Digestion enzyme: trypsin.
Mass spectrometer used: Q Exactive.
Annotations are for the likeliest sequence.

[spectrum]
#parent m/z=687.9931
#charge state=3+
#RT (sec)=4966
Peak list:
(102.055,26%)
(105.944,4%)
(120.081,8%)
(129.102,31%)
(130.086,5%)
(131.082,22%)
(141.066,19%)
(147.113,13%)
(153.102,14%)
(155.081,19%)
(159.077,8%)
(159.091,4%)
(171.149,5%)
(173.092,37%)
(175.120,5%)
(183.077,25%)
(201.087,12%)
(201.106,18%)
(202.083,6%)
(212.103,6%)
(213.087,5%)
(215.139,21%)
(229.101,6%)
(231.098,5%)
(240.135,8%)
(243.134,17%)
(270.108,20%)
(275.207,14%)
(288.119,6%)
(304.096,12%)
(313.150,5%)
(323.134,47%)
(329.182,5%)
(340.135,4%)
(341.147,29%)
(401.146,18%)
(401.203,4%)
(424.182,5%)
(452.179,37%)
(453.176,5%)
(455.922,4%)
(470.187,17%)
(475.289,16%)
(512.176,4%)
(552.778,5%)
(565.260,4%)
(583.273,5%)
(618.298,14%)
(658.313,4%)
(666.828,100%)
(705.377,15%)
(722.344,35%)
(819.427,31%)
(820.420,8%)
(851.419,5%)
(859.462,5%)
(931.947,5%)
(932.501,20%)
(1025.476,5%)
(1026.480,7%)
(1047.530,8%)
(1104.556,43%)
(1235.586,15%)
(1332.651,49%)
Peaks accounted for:
y1+ +K: 147.113
y2+ +K: 275.207
y4+ +AE: 475.289
y6+ +TE: 705.377
y7+ +N: 819.427
y8+ +L: 932.501
y9+ +D: 1047.530
y10+ +G: 1104.556
y10++: 552.778
y11+ +M: 1235.586
y11++: 618.298
y12+ +P: 1332.651
y12++: 666.828
b2+ +EA: 201.087
y1-H2O+: 129.102
y1-NH3+: 130.086
y7-H2O++: 401.203
y12-NH3++: 658.313
y13-H2O++: 722.344
b2-H2O+: 183.077
b4-H2O+: 341.147
b5-H2O+: 470.187
b6-H2O+: 583.273
a1+: 102.055
a2+: 173.092
int GT-CO: 131.082
int GT-H2O: 141.066
int GT: 159.077
int PM-CO: 201.106
int TE-H2O: 213.087
int EI-CO: 215.139
int PM: 229.101
int TE: 231.098
int EI: 243.134
int GTE-H2O: 270.108
int GTE: 288.119
int MGD: 304.096
int LNT: 329.182
int PMGD: 401.146
Proposed peptide: EAGTEIEPMGDLNTEAEKK, firm
Modifications: none; Cleavages seen: 11 of 18; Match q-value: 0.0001; Stretches of unproven order: E1-A2, G3-E7, T14-E15, A16-E17